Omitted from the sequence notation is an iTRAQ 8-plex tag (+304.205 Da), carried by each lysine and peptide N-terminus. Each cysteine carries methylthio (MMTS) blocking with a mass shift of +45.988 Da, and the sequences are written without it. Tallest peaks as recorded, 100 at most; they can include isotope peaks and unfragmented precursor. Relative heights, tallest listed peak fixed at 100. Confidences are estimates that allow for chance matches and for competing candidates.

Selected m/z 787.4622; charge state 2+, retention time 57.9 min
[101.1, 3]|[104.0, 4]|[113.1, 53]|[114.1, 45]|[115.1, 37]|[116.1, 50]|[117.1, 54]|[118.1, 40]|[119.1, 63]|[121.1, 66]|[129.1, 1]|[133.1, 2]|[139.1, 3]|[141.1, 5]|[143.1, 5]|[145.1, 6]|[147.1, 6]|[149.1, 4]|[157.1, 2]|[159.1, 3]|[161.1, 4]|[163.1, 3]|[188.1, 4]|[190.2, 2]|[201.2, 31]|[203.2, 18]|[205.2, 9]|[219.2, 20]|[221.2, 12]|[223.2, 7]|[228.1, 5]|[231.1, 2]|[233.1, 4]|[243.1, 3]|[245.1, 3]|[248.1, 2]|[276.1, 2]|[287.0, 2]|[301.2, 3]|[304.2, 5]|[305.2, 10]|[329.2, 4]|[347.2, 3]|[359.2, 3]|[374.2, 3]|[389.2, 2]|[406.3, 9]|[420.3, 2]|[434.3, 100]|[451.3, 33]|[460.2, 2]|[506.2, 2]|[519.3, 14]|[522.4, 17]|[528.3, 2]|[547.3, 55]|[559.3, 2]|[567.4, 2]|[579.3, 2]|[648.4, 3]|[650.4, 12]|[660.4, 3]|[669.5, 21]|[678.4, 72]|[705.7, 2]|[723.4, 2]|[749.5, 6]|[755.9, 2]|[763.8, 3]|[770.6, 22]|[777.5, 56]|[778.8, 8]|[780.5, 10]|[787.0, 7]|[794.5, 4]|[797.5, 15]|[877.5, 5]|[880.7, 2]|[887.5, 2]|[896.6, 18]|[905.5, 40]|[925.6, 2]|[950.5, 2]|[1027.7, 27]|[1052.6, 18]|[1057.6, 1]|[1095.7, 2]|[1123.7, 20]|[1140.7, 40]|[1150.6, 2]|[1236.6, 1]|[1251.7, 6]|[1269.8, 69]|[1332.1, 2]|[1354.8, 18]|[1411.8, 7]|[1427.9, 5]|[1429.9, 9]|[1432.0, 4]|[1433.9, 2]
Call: EIMVQFAK
Probability correct: 0.99
Also possible: none in contention
Mods: only the fixed ones
Molecular formula: C58[13C]14H120N16[15N]2O18S
Calculated mass: 1572.9159 Da
Precursor mass error: -3.8 ppm
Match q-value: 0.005
Measured neutral mass: 1572.910 Da
Stretches of unproven order: none
Peak labels: M immonium = 104.0, a1 = 406.3, b1 = 434.3, y1 = 451.3, a2 = 519.3, y2 = 522.4, b2 = 547.3, a3 = 650.4, b3-H2O = 660.4, y3 = 669.5, b3 = 678.4, a4 = 749.5, b4 = 777.5, y4-NH3 = 780.5, y4 = 797.5, a5 = 877.5, b5-H2O = 887.5, y5 = 896.6, b5 = 905.5, y6 = 1027.7, b6 = 1052.6, b7 = 1123.7, y7 = 1140.7

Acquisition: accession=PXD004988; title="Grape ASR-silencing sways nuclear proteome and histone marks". Species of origin: Vitis vinifera. Sample details: strain: 41B embryogenic cell line; material: nuclei of embryogenic suspension cells; medium: half-strength MS medium with glycerol, maltose and naphthoxyacetic acid; extract: NaCl fraction (nucleosolic proteins); itraq mix: wild type (4 channels) and VvMSA-RNAi (4 channels). The protease here was trypsin. Instrument used: LTQ Orbitrap Velos. Low-resolution MS/MS; allow 0.5 m/z on fragment masses.